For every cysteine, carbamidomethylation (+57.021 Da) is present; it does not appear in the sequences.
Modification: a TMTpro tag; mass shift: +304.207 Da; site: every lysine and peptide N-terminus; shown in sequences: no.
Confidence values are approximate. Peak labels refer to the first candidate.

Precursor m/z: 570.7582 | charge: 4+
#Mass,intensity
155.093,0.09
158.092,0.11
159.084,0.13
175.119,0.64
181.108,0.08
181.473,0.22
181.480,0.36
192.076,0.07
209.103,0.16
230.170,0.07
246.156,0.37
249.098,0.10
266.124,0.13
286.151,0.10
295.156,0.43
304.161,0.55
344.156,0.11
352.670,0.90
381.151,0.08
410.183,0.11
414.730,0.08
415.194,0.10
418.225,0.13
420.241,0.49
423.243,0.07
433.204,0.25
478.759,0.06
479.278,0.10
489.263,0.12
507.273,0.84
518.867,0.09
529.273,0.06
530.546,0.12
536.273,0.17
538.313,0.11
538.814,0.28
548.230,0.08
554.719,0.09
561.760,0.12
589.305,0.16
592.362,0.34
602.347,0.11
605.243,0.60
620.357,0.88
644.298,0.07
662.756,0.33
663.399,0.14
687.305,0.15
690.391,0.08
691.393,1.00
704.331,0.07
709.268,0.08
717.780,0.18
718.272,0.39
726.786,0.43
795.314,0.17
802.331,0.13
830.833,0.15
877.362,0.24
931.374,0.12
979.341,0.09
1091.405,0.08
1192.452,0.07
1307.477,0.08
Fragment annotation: y1 +R 175.12, y2 +E 304.16, y3 +E 433.20, y4 +R 589.31, y4(2+) 295.16, y5 +D 704.33, y5(2+) 352.67, y6(2+) +N(+0.98) 410.18, y8(2+) +CE 554.72, y9(2+) +T 605.24, y10(2+) +D 662.76, y11(2+) +Q 726.79, y12(2+) +H 795.31, y12(3+) 530.55, y13(2+) +A 830.83, b1 +D 420.24, b2 +S 507.27, b3 +L 620.36, b4 +A 691.39, b5(2+) +H 414.73, b6(2+) +Q 478.76, b7(2+) +D 536.27, y1-17 158.09, y2-18 286.15, y3-18 415.19, y5-17 687.31, y5-17(2+) 344.16, y6-17 802.33, y7-17 931.37, y8-17 1091.41, y9-17 1192.45, y10-17 1307.48, y11-18(2+) 717.78, y11-17(2+) 718.27, b2-18 489.26, b3-18 602.35, a2 479.28, a3 592.36, a4 663.40, internal AH-28 181.11, internal AH 209.10, internal HQ 266.12, internal HQD 381.15
Call: DSLAHQDTCEN(+0.98)DREER (0.99)
Formula: C83[13C]7H143N27[15N]2O38S | Calculated mass: 2279.0045 Da | Precursor error: -0.4 ppm | Cleavages seen: 14 of 15 | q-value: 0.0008 | Protein's organism: Mus musculus | Residues whose order the peaks leave open: C9-E10

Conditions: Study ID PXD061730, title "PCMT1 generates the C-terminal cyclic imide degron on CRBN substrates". Organisms in this study: Homo sapiens and Mus musculus. Sample details: run type: fraction series; material: hippocampus; tmt channels: wild type and Crbn knockout mice (4 each); fraction: 14. The digest was prepared with trypsin. The fragmentation method was HCD, and the measurements were made on Orbitrap Eclipse.